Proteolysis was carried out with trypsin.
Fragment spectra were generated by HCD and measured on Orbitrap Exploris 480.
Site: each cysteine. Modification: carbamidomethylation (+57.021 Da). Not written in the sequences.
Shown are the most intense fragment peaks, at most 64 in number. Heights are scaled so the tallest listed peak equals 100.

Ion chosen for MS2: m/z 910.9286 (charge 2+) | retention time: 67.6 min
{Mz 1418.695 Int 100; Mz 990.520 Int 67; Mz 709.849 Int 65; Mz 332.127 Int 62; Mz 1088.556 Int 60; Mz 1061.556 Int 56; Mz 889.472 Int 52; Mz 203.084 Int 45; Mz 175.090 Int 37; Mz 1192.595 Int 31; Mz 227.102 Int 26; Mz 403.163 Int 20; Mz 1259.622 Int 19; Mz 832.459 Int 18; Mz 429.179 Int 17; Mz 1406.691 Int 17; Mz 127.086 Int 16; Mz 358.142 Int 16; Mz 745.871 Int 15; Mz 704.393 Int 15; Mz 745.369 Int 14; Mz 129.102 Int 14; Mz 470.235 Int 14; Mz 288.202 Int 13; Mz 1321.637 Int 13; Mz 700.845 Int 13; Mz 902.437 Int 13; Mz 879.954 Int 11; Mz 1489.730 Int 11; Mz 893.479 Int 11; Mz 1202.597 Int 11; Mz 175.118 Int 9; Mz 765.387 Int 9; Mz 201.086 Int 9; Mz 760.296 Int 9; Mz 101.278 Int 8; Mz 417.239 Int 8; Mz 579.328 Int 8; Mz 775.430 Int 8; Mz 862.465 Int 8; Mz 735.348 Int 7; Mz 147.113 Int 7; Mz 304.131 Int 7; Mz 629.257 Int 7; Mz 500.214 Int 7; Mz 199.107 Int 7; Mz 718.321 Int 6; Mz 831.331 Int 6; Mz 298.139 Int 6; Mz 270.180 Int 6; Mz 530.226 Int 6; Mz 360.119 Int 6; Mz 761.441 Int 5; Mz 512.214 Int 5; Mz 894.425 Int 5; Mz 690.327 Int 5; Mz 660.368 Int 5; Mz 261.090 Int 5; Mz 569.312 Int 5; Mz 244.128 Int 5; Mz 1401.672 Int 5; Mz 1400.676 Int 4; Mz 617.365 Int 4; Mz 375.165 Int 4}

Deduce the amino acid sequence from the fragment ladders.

Charge 2+ and m/z 910.9286 put the neutral mass of the precursor at 1819.843 Da.

From a start of water plus a proton (19.018), the y ions read from the C-terminal end:
y1 175.118: +156.100 = R
y2 288.202: +113.084 = L/I
y3 417.239: +129.037 = E
y5 617.365: +200.126 = a gap that fits L/I + S, or T + V (order open)
y6 704.393: +87.028 = S
y7 775.430: +71.037 = A
y8 832.459: +57.029 = G
y9 889.472: +57.013 = G
y10 990.520: +101.048 = T
y11 1061.556: +71.036 = A
y12 1192.595: +131.039 = M
y13 1321.637: +129.042 = E
y14 1418.695: +97.058 = P
y15 1489.730: +71.035 = A
The whole peptide (MH+) lies 331.12 above the last y ion, matching an unread stretch

The b ladder begins at 1.007 (a proton) and is read from the N-terminus:
b2 203.084: +202.077 = a gap that fits A + M, or D + S, or T + T (order open)
b3 332.127: +129.043 = E
b4 403.163: +71.036 = A
b5 500.214: +97.051 = P
b6 629.257: +129.043 = E
b7 760.296: +131.039 = M
b8 831.331: +71.035 = A

Sequence with mass gaps: <202.077>EAPEMATGGAS<200.126>ELR. Read L as L or I.

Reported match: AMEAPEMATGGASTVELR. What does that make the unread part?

The gap of 202.077 is AM, calculated 202.078.
The gap of 200.126 is TV, calculated 200.116.
Calculated mass 1819.844 Da; observed 1819.843 Da.

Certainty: 0.99
Peak labels: {"175.090": "a2", "175.118": "y1", "199.107": "PE-CO internal", "201.086": "EA internal", "203.084": "b2", "227.102": "PE internal", "261.090": "ME internal", "288.202": "y2", "298.139": "EAP internal", "304.131": "a3", "332.127": "b3", "358.142": "PEM internal", "403.163": "b4", "417.239": "y3", "429.179": "MEAP internal", "500.214": "b5", "530.226": "PEMAT internal", "617.365": "y5", "629.257": "b6", "700.845": "y14-H2O(2+)", "704.393": "y6", "709.849": "y14(2+)", "745.369": "y15(2+)", "745.871": "y15(2+) M+1", "760.296": "b7", "775.430": "y7", "831.331": "b8", "832.459": "y8", "889.472": "y9", "990.520": "y10", "1061.556": "y11", "1192.595": "y12", "1321.637": "y13", "1400.676": "y14-H2O", "1401.672": "y14-NH3", "1418.695": "y14", "1489.730": "y15"}